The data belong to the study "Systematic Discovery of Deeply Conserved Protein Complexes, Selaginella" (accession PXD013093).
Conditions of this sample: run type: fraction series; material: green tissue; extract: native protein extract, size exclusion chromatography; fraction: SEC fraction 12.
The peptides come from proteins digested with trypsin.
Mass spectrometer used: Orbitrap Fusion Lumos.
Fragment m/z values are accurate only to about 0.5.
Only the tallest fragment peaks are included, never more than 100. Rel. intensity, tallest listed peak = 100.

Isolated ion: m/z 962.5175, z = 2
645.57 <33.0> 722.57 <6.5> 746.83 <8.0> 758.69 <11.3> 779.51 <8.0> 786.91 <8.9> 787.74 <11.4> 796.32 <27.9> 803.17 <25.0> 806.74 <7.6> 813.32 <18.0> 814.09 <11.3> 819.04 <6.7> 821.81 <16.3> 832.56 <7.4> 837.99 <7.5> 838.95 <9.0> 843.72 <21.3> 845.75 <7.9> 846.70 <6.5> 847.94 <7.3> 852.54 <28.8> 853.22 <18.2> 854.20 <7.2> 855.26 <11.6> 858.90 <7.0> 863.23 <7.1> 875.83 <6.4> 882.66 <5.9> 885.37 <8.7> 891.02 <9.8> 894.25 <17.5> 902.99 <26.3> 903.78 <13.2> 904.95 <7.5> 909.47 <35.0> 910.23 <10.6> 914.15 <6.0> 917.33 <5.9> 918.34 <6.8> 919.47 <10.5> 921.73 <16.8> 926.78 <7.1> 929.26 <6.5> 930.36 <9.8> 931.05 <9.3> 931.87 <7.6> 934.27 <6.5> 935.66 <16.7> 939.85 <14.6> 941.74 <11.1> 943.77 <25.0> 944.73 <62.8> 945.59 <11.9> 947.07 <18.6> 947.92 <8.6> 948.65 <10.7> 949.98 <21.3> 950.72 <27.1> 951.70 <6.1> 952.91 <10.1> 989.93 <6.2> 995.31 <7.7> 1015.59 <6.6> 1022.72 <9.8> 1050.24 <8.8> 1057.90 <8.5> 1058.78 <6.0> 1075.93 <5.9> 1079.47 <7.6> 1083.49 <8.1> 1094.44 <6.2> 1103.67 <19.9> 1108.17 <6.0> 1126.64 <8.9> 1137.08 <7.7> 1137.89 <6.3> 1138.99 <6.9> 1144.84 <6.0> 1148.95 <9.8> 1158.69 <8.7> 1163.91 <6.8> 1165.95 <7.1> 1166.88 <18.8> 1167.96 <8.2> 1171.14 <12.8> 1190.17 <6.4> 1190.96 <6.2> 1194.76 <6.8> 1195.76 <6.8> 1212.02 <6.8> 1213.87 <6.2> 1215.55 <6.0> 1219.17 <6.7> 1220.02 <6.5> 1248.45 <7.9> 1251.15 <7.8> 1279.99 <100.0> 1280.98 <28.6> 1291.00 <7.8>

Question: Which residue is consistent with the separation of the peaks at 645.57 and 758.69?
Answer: Taking the difference yields 113.12, in agreement with leucine or isoleucine (L/I), residue mass 113.08.

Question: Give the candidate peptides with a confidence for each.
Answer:
  VHSTLLAVESEIPDLVTT: 99%

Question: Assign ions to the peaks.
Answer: y6+ (645.57); b7+ (722.57); y7+ (758.69); b8+ (821.81); b9+ (950.72); b9+ iso1 (951.70); y10+ (1103.67); b11+ (1166.88); b11+ iso1 (1167.96); b12+ (1279.99); b12+ iso1 (1280.98)